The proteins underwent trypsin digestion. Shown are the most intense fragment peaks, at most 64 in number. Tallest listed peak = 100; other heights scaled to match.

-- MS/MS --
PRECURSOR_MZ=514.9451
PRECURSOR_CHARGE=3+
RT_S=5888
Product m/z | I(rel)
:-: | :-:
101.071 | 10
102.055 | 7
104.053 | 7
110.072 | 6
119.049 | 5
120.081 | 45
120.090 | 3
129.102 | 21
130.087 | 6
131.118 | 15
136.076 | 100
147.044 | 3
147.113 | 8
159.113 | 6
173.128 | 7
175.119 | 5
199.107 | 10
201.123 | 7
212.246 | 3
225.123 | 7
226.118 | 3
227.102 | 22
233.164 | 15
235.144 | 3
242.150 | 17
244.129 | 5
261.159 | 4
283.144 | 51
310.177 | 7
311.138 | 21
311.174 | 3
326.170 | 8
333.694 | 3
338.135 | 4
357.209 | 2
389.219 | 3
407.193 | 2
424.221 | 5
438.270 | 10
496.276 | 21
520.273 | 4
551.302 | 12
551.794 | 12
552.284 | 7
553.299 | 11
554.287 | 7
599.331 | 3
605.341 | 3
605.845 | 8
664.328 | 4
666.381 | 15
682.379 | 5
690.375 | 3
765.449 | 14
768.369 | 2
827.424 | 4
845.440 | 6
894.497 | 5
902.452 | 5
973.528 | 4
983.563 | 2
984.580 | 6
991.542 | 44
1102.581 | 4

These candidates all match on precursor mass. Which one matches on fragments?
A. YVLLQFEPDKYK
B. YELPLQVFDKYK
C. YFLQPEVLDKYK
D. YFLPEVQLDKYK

C
Matching the b and y ions to the spectrum gives 5 for A, 5 for B, 14 for C and 9 for D.

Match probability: 0.99
Ion assignments:
m/z 101.071: imm Q
m/z 102.055: imm E
m/z 120.081: imm F
m/z 129.102: y1-H2O
m/z 130.087: y1-NH3
m/z 136.076: imm Y
m/z 147.113: y1
m/z 199.107: int PE-CO
m/z 226.118: int QP
m/z 227.102: int PE
m/z 233.164: int FL-CO
m/z 242.150: int LQ
m/z 244.129: int DK
m/z 261.159: int FL
m/z 283.144: a2
m/z 310.177: y2
m/z 311.138: b2
m/z 326.170: int PEV
m/z 333.694: y5^2+
m/z 389.219: int FLQ
m/z 407.193: int DKY
m/z 424.221: b3
m/z 438.270: y3
m/z 496.276: y8^2+
m/z 520.273: int LDKY
m/z 551.302: y9-H2O^2+
m/z 551.794: y9-NH3^2+
m/z 552.284: b4
m/z 553.299: y4
m/z 666.381: y5
m/z 682.379: int PEVLDK
m/z 690.375: y11^2+
m/z 765.449: y6
m/z 894.497: y7
m/z 973.528: y8-H2O
m/z 991.542: y8
m/z 1102.581: y9-NH3